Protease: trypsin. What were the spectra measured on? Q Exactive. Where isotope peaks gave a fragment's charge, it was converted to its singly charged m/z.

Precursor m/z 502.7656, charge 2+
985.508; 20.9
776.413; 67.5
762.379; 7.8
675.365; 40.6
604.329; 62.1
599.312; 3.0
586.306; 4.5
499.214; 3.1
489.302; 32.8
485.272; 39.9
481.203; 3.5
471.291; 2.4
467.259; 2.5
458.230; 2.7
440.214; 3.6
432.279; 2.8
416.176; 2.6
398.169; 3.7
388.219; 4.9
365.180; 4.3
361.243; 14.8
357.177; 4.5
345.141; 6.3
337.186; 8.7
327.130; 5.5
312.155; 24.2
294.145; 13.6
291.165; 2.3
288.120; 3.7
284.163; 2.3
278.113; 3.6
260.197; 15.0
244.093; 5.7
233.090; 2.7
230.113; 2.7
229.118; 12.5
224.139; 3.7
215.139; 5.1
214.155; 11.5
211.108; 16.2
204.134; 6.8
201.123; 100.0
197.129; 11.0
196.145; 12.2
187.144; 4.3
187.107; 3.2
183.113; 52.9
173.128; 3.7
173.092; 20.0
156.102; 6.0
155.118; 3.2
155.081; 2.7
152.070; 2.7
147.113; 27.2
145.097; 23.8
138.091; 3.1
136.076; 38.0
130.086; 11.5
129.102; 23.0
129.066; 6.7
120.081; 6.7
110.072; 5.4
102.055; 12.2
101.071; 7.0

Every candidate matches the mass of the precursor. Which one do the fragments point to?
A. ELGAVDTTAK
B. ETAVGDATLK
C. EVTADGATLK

C, peptide EVTADGATLK.

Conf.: 99%
Annotation: 101.071 -> internal GA-CO | 102.055 -> a1 | 129.066 -> internal GA | 129.102 -> y1-H2O | 130.086 -> y1-NH3 | 145.097 -> internal TA-CO | 147.113 -> y1 | 155.081 -> internal TA-H2O | 173.092 -> internal TA | 187.144 -> internal TL-CO | 197.129 -> internal TL-H2O | 201.123 -> a2 | 211.108 -> b2-H2O | 215.139 -> internal TL | 229.118 -> b2 | 230.113 -> internal GAT | 244.093 -> internal ADG | 260.197 -> y2 | 288.120 -> internal TAD | 312.155 -> b3-H2O | 345.141 -> internal TADG | 361.243 -> y3 | 432.279 -> y4 | 471.291 -> y5-H2O | 489.302 -> y5 | 604.329 -> y6 | 675.365 -> y7 | 776.413 -> y8